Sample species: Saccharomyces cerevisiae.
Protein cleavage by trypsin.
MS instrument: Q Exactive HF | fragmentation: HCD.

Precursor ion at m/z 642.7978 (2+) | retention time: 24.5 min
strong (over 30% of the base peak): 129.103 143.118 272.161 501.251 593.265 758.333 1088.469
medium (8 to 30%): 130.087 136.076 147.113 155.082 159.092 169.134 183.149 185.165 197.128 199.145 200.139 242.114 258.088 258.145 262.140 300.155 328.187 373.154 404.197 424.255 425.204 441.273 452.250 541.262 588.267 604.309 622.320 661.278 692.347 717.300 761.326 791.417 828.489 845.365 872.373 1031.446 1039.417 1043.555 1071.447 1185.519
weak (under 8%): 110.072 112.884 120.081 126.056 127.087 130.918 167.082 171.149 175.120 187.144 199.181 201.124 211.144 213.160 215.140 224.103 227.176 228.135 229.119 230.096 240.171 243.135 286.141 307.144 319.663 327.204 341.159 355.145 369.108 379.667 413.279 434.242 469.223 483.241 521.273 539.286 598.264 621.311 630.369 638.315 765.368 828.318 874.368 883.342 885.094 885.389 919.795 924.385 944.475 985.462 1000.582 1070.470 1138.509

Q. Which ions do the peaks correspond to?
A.
y1 +K	147.113
y2 +D	262.140
y3 +Y	425.204
y4 +Y	588.267
y6 +QE	845.365
y7 +W	1031.446
y8 +G	1088.469
y9 +P	1185.519
y9++	593.265
b2 +VP	197.128
y1-H2O	129.103
y1-NH3	130.087
y8-NH3	1071.447
a2	169.134
internal PGW	341.159
internal PGWQ	469.223
internal PGWQE	598.264
internal PGWQEY	761.326
Imm-Y	136.076
Imm-W	159.092

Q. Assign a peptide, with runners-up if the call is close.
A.
  VPGWQEYYDK (very strong, 99%)